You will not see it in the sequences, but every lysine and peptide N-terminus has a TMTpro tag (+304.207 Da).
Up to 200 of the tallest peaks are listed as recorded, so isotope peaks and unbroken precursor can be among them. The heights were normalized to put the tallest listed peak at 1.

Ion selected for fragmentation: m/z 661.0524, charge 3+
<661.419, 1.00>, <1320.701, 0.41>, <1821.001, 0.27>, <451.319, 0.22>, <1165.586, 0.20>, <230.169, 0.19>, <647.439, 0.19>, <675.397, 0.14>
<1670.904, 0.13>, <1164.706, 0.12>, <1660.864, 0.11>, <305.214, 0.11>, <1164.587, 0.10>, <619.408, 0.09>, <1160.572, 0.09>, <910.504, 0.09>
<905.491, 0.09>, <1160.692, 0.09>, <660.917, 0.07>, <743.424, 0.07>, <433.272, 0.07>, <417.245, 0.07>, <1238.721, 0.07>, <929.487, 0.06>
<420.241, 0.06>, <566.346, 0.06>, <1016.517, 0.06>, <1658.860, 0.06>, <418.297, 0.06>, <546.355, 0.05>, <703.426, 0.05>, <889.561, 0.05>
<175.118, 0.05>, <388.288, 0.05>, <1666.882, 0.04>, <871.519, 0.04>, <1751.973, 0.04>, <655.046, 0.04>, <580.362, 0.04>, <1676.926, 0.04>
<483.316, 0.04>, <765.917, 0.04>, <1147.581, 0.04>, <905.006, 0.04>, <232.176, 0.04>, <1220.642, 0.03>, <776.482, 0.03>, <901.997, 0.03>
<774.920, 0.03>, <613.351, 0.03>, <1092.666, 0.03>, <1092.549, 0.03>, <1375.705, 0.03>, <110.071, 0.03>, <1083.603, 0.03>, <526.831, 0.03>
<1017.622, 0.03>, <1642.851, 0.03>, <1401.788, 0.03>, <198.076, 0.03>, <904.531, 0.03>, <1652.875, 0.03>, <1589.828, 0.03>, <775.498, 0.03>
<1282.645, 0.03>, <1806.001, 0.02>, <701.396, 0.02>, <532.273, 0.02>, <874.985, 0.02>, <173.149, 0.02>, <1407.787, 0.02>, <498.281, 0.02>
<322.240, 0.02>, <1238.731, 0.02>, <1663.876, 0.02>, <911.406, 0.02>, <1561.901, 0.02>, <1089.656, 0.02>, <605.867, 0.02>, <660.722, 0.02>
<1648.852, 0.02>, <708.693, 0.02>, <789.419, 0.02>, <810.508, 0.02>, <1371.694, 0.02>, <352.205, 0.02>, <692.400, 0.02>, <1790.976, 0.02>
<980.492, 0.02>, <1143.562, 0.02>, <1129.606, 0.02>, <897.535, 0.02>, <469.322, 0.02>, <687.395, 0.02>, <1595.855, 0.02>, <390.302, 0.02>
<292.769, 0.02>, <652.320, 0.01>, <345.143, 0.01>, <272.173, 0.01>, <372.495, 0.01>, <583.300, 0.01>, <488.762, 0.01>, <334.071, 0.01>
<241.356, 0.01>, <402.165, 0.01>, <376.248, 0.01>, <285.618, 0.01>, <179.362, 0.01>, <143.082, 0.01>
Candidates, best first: {"DKLSGEYEK": 0.99}
Modifications: only the fixed ones | Theoretical neutral mass: 1980.1349 Da | Share of listed intensity explained: 14% | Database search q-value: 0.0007 | From protein: Heat shock 70 kDa protein 4 (Hspa4, Q61316) | Protein positions: 631-639 | Species: Mus musculus | Observed mass: 1980.135 Da | Order not fixed by the main ion series: G5-E6
Peaks accounted for: cleaved tag 305.214; b1 420.241; y1 451.319; b3++ 483.316; b4++ 526.831; y2 580.362; precursor-H2O+++ 655.046; b7++ 701.396; y3 743.424; b8++ 765.917; y5 929.487; y6 1016.517; y7 1129.606; b6 1238.721; b7 1401.788; y8 1561.901

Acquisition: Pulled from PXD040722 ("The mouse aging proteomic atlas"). The biological source of the sample is Mus musculus. Recorded for this sample: strain: C57BL/6J; genotype: wild type; mixed in run: ages 6, 15, 24 and 30 months. Proteolytic enzyme: trypsin. The mass spectrometer used for acquisition was Orbitrap Fusion Lumos.